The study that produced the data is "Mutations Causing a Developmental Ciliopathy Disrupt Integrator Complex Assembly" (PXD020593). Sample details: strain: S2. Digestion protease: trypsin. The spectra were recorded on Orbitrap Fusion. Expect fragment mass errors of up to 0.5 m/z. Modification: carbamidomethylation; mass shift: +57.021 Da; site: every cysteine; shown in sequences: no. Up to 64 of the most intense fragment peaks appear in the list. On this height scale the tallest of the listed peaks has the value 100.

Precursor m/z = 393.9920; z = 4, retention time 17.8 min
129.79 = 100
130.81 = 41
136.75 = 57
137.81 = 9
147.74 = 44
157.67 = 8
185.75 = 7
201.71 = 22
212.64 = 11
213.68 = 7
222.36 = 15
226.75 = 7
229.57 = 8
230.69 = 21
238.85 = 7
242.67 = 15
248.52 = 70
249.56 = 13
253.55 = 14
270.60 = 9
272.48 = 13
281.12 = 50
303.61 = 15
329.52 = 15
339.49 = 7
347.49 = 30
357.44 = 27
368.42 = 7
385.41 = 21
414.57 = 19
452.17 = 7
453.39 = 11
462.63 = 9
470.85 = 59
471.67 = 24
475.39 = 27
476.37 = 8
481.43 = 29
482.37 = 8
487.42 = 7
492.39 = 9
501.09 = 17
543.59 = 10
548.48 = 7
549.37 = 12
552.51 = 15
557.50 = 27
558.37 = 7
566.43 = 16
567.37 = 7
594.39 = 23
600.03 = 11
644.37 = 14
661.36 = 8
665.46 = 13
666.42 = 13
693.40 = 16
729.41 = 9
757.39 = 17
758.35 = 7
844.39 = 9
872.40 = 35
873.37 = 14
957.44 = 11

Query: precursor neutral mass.
M = (m/z − 1.00728) × 4 = 1571.939 Da.

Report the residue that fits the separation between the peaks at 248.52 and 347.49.
With a residue mass of 99.07, valine (V) matches the gap of 98.97.

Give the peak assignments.
| m/z | ion |
|---|---|
| 248.52 | y2+ |
| 347.49 | y3+ |
| 414.57 | y7++ |
| 552.51 | y9++ |
| 357.44 | b3+ |
| 452.17 | b7++ |
| 339.49 | b3-H2O+ |
| 548.48 | b9-H2O++ |
| 329.52 | a3+ or y3-H2O+ |
| 557.50 | b9++ or y5-NH3+ |

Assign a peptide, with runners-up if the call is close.
LKDLYIRPNIVTK
How sure: very high, 99%

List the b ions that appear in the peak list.
b3 and b7.

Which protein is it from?
FACT complex subunit spt16 (dre4, Q8IRG6, Drosophila melanogaster), residues 668 to 680.

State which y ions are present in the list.
y2, y3, y7 and y9.